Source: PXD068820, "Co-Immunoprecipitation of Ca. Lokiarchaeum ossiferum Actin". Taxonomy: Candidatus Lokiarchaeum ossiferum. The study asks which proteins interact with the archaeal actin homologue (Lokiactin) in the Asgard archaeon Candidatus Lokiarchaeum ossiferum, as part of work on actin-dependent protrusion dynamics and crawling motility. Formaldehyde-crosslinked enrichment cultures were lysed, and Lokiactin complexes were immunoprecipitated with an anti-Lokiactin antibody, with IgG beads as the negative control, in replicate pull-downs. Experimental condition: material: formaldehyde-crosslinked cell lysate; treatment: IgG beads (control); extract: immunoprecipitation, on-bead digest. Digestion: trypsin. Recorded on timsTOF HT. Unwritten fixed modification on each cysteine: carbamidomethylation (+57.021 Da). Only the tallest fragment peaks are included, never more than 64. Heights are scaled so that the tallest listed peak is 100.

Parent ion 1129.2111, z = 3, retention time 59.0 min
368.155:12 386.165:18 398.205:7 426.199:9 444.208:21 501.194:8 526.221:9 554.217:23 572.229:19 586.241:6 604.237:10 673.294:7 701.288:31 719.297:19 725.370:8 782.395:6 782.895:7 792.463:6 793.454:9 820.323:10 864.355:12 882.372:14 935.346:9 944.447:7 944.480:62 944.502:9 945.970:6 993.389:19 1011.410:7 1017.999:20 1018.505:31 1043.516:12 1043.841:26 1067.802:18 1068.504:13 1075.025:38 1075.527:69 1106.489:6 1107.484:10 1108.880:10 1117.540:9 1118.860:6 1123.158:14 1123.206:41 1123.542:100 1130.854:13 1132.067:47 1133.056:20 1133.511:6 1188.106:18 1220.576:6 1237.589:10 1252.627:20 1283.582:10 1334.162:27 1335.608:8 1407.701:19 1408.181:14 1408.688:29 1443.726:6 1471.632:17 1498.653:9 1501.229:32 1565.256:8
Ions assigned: y7 (792.463) | y12 2+ (725.370) | y13 2+ +N (782.395) | y16 2+ +PNL (944.480) | y17 2+ +M[Oxidation] (1017.999) | y18 2+ +N (1075.025) | y20 2+ +IL (1188.106) | y21 2+ +E (1252.627) | y22 2+ +Y (1334.162) | y23 2+ +F (1407.701) | b3 +EQQ (386.165) | b4 +N[Deamidated] (501.194) | b5 +A (572.229) | b6 +F (719.297) | b7 +Y (882.372) | b8 +E (1011.410) | b10 +IL (1237.589) | b12 +NM[Oxidation] (1498.653) | b3-H2O (368.155) | b5-H2O (554.217) | b6-H2O (701.288) | b7-H2O (864.355) | b8-H2O (993.389) | b9-H2O (1106.489) | p-H2O 3+ (1123.206) | p-NH3 3+ (1123.542) | y13 2+ M+1 (782.895) | y17 2+ M+1 (1018.505) | y18 2+ M+1 (1075.527)
Best hit: EQQN[Deamidated]AFYEILNM[Oxidation]PNLNEEQRN[Deamidated]GFIQSLK [0.75] / EQQN[Deamidated]AFYEILNM[Oxidation]PNLNEEQ[Deamidated]RNGFIQSLK [0.05] / anything else [0.20]
Protein match: Immunoglobulin G-binding protein A (spa, P38507)
Location: 161-188
Species: Staphylococcus aureus
Measured neutral mass: 3384.611 Da